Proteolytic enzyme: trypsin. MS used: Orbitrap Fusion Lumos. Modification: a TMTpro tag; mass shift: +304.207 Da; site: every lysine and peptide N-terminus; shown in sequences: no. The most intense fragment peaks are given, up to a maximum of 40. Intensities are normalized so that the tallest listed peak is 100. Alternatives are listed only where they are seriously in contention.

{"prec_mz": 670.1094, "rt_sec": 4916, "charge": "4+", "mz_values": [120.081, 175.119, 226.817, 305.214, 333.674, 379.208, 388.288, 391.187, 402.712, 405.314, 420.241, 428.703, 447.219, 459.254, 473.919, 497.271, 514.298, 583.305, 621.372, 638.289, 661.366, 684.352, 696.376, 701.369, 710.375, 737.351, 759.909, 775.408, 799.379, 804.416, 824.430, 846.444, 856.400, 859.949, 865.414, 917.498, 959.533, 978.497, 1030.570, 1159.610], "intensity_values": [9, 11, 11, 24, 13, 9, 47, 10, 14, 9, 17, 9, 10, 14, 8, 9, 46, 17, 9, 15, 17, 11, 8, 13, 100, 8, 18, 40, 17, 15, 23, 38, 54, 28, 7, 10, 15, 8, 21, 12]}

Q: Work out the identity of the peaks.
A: immonium F = 120.081, y1 = 175.119, cleaved tag = 305.214, b1 = 420.241, y4-17 = 497.271, y4 = 514.298, b2 = 583.305, int(GMK) = 621.372, y5 = 661.366, b3 = 684.352, b7-18^2+ = 701.369, b7^2+ = 710.375, b8^2+ = 759.909, y6 = 775.408, b4 = 799.379, b9^2+ = 824.430, y7 = 846.444, b5 = 856.400, b10^2+ = 859.949, y8 = 959.533, y9 = 1030.570, y10 = 1159.610

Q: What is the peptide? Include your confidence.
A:
1. DYTDGMKVEALANFPIER 0.99

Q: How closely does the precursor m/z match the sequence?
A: Computed m/z 670.1092, giving +0.2 ppm error.

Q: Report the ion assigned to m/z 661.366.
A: The ion at m/z 661.366 is y5, corresponding to the last 5 residues (FPIER), charge 1+.

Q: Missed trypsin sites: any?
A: Missed cleavage count: 1; located after K7.

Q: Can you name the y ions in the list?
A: y1, y4, y5, y6, y7, y8, y9 and y10.